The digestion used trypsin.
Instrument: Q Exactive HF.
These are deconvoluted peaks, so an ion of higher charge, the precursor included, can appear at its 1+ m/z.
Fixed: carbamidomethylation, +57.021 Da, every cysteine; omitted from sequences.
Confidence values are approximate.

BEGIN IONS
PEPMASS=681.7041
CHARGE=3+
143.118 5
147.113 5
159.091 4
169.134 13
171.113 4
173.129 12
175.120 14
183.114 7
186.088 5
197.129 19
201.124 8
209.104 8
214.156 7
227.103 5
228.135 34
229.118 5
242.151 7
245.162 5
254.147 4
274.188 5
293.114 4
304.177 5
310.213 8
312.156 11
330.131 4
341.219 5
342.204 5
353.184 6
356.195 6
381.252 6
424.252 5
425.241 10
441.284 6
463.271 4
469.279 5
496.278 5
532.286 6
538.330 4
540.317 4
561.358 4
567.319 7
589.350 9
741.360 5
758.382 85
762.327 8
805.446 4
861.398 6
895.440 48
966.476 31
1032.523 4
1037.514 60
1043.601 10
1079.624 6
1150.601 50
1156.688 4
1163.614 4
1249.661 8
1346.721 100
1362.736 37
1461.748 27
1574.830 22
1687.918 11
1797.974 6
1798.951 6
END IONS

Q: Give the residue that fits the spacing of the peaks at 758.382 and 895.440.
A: The spacing of 137.058 matches histidine (H), whose residue mass is 137.059.

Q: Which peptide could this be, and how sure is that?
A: GAVQLLDPVIAAHPENTAAR
Confidence: 99%

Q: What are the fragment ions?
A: int(AV-CO) (143.12), int(PV-CO) (169.13), int(AV) (171.11), y1 (175.12), int(PV) (197.13), int(LD-CO) (201.12), int(AH) (209.10), int(QL-CO) (214.16), int(PE) (227.10), b3 (228.14), int(LD) (229.12), int(QL) (242.15), int(PVI) (310.21), int(DPV) (312.16), int(VQL) (341.22), int(LLD) (342.20), b4 (356.20), int(PVIA) (381.25), int(LDPV) (425.24), a5 (441.28), b5 (469.28), y5 (532.29), int(PVIAAH) (589.35), y7-NH3 (741.36), y7 (758.38), y8 (895.44), y9 (966.48), y10 (1037.51), y11 (1150.60), y12 (1249.66), y13 (1346.72), y14 (1461.75), y15 (1574.83), y16 (1687.92), y17-NH3 (1798.95)

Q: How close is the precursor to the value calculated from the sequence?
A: Calculated m/z 681.7042 implies an error of -0.2 ppm.